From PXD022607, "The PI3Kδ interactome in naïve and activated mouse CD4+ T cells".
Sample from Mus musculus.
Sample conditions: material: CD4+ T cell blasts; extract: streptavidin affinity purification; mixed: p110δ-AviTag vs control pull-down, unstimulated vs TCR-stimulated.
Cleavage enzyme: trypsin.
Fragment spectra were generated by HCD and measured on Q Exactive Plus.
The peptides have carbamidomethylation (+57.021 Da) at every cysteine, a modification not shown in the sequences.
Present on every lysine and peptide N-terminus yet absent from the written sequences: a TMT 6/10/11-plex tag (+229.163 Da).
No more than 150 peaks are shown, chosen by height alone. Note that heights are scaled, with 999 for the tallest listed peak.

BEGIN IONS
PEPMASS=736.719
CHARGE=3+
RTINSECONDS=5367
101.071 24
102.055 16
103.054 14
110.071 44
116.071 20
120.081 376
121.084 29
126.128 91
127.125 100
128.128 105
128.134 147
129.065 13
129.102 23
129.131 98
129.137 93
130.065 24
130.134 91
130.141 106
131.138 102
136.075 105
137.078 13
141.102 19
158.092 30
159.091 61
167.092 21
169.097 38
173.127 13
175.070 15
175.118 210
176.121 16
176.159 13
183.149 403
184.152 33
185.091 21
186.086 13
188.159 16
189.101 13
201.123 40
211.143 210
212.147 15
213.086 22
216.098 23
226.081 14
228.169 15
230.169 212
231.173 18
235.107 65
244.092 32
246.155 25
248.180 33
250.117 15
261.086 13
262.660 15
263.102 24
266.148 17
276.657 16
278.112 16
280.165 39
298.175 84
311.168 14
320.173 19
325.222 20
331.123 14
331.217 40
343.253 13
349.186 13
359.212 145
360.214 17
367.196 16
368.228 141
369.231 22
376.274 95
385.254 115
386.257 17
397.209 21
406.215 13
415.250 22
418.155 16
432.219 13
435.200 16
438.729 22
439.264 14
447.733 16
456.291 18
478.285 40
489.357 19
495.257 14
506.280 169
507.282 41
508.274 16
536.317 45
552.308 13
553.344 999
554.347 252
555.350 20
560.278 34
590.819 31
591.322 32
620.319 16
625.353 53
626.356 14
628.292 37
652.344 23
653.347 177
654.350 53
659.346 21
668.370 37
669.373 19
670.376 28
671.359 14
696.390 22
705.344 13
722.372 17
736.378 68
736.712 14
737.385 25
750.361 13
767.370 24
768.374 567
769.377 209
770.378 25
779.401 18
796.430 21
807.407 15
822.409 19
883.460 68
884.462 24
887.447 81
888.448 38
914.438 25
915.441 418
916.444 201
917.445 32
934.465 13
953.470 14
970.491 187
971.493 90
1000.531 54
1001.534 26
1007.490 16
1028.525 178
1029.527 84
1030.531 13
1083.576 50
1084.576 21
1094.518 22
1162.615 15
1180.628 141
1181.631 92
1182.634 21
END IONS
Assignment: EFFN(+0.98)FLPLSSQDPAPIR
Assignment confidence: 99%
Theoretical neutral mass: 2207.1466 Da | Matched intensity: 86% | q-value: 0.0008
Identified fragments:
immonium Q: 101.071
immonium E: 102.055
immonium F: 120.081
immonium F+i: 121.084
reporter ion: 126.128
reporter ion: 127.125
reporter ion: 128.128
reporter ion: 128.134
reporter ion: 129.131
reporter ion: 129.137
reporter ion: 130.134
reporter ion: 130.141
reporter ion: 131.138
int. PA-CO: 141.102
y(1)-NH3: 158.092
int. PA: 169.097
int. LS-CO: 173.127
int. SS: 175.070
y(1): 175.118
y(1)+i: 176.121
int. LP-CO: 183.149
int. LP-CO+i: 184.152
int. DP-CO: 185.091
int. LS: 201.123
int. LP: 211.143
int. LP+i: 212.147
int. DP: 213.086
int. SQ: 216.098
tag ion: 230.169
tag ion+i: 231.173
int. FN(+0.98)-CO: 235.107
int. QD: 244.092
int. FN(+0.98): 263.102
int. PAP: 266.148
int. PLS-H2O: 280.165
int. PLS: 298.175
int. SQD: 331.123
a(1): 331.217
b(1): 359.212
b(1)+i: 360.214
y(3)-NH3: 368.228
y(3)-NH3+i: 369.231
y(3): 385.254
y(3)+i: 386.257
int. SSQD: 418.155
y(4)-NH3: 439.264
y(4): 456.291
a(2): 478.285
b(2): 506.280
b(2)+i: 507.282
y(5)-NH3: 536.317
y(5): 553.344
y(5)+i: 554.347
y(5)+2i: 555.350
y(11)²⁺: 590.819
y(11)²⁺+i: 591.322
a(3): 625.353
a(3)+i: 626.356
int. PLSSQD: 628.292
b(3): 653.347
b(3)+i: 654.350
y(6): 668.370
y(6)+i: 669.373
b(4)-H2O: 750.361
b(4): 768.374
b(4)+i: 769.377
b(4)+2i: 770.378
y(7)-NH3: 779.401
y(7): 796.430
y(8): 883.460
y(8)+i: 884.462
a(5): 887.447
a(5)+i: 888.448
b(5): 915.441
b(5)+i: 916.444
b(5)+2i: 917.445
y(9)-NH3: 953.470
y(9): 970.491
y(9)+i: 971.493
a(6): 1000.531
a(6)+i: 1001.534
b(6): 1028.525
b(6)+i: 1029.527
b(6)+2i: 1030.531
y(10): 1083.576
y(10)+i: 1084.576
y(11)-H2O: 1162.615
y(11): 1180.628
y(11)+i: 1181.631
y(11)+2i: 1182.634